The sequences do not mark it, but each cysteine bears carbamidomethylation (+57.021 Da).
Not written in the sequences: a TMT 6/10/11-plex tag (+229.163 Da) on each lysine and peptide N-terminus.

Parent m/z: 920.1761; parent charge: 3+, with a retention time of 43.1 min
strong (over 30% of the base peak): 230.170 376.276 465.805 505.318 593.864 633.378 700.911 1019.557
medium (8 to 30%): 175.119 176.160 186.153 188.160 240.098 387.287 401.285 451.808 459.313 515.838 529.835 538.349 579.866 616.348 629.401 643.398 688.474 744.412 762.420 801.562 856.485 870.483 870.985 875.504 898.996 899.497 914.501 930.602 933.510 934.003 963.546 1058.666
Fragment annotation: [(376.276, "y1+"), (505.318, "y2+"), (633.378, "y3+"), (762.420, "y4+"), (875.504, "y5+"), (1019.557, "y7+"), (688.474, "b2+"), (801.562, "b3+"), (401.285, "b3++"), (930.602, "b4+"), (465.805, "b4++"), (1058.666, "b5+"), (529.835, "b5++"), (593.864, "b6++"), (643.398, "b7++"), (700.911, "b8++"), (870.483, "b11++"), (898.996, "b12++"), (616.348, "y3-NH3+"), (744.412, "y4-H2O+"), (933.510, "b13-H2O++"), (934.003, "b13-NH3++"), (914.501, "prec-NH3+++"), (230.170, "intact tag"), (870.985, "b11++ iso1"), (899.497, "b12++ iso1")]
Interpretation: TKLEQQVDD(-h2o)LEGSLEQEK
ID confidence: more likely than not, 70%
Runners-up: TKLEQQVDDLE(-h2o)GSLEQEK (less likely, 15%)
Localization is not certain.

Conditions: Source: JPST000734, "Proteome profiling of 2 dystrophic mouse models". Species: Mus musculus. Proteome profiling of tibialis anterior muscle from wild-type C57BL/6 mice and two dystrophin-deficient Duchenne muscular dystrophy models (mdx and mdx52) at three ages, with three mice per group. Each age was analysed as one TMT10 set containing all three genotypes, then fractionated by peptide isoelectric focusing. Digestion enzyme: trypsin. Mass spectrometer: Q Exactive. Fragmentation method: HCD.